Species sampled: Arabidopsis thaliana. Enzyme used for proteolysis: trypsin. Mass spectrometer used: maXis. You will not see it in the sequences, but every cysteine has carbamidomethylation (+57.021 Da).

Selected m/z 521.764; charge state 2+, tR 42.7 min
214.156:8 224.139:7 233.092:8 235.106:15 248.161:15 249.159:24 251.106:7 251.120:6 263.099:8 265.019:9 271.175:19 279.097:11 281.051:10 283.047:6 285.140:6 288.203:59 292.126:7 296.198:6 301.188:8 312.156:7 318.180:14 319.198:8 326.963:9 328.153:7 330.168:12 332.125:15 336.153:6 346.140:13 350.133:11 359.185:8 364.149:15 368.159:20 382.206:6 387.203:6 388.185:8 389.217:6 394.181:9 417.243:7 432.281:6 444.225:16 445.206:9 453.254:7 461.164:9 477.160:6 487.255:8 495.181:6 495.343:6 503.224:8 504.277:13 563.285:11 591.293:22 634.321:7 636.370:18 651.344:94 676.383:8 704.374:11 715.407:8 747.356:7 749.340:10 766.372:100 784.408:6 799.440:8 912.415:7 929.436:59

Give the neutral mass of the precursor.
With 1.00728 as the proton mass, (m/z − 1.00728) × 2 = 1041.513 Da.

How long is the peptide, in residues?
8 residues.

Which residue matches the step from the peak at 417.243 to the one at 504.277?
Gap 87.034: serine (S), residue mass 87.032.

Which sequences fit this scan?
1) IYDFSEIR, 99%

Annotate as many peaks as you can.
FS internal	235.106
a2	249.159
y2-NH3	271.175
YD internal	279.097
y2	288.203
SEI-H2O internal	312.156
SEI internal	330.168
DFS-H2O internal	332.125
FSE-H2O internal	346.140
DFS internal	350.133
FSE internal	364.149
y3	417.243
y4-NH3	487.255
y4	504.277
y5-NH3	634.321
y5	651.344
y6-NH3	749.340
y6	766.372
y7-NH3	912.415
y7	929.436

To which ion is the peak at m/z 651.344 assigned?
m/z: 651.344 | Ion: y5 | Description: the last 5 residues (FSEIR), charge 1+

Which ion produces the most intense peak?
m/z 766.372 is assigned as y6, that is, the last 6 residues (DFSEIR), charge 1+.

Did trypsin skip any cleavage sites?
No.

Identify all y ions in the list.
y2, y3, y4, y5, y6 and y7.